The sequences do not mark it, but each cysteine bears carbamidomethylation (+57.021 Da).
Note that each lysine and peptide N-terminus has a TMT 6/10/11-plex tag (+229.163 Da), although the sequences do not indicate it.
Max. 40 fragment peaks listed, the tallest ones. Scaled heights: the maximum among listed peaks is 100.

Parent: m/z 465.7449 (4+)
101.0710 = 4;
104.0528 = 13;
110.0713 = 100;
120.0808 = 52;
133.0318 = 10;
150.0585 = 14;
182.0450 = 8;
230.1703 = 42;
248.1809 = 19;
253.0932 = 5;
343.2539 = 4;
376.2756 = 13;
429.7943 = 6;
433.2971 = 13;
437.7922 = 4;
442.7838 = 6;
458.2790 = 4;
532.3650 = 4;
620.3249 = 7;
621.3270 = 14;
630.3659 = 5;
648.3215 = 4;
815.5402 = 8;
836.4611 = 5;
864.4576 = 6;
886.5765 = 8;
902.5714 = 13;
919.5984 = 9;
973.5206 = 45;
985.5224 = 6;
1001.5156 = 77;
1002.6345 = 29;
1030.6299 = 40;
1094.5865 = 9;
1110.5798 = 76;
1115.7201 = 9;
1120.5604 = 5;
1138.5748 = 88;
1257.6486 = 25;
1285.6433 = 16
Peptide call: YREWHHFLVVNM
Estimated confidence: 60%
Alternatives: another sequence or form, probability 40%
Neutral mass: 1858.950 Da
Peaks accounted for: 104.0528 (Imm-M), 110.0713 (Imm-H), 120.0808 (Imm-F), 150.0585 (y1), 230.1703 (whole tag), 836.4611 (a4), 864.4576 (b4), 973.5206 (a5), 1001.5156 (b5), 1110.5798 (a6), 1120.5604 (b6-H2O), 1138.5748 (b6), 1257.6486 (a7), 1285.6433 (b7)

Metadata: Organism: Homo sapiens. Recorded for this sample: material: esophageal biopsy; multiplexed: Barrett's esophagus, paired adjacent normal and non-Barrett's control biopsies. The proteins were cleaved with trypsin. Instrument = Q Exactive HF-X. Note that fragments of known charge are reported as if singly charged.